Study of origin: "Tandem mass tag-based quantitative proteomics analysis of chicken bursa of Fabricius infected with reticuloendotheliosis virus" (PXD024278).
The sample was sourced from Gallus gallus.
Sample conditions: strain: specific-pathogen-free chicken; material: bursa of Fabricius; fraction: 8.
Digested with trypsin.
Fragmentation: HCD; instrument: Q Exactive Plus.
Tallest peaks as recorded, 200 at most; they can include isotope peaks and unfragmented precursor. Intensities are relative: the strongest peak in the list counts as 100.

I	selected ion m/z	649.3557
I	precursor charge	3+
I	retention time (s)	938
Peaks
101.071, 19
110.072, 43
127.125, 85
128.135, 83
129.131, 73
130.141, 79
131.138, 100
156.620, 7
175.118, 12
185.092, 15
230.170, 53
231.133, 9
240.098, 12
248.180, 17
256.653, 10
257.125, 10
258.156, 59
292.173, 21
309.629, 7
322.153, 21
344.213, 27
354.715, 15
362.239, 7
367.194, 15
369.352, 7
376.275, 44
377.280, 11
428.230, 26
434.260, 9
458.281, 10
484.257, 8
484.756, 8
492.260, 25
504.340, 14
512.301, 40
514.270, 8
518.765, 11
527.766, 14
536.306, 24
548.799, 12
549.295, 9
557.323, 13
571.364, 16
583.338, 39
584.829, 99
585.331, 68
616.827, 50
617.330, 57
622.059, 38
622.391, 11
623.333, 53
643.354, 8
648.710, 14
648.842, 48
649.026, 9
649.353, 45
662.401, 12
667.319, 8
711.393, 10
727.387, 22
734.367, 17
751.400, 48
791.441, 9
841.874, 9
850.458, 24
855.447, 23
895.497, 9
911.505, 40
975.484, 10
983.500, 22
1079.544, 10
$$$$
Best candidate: not identified
Neutral mass: 1945.045 Da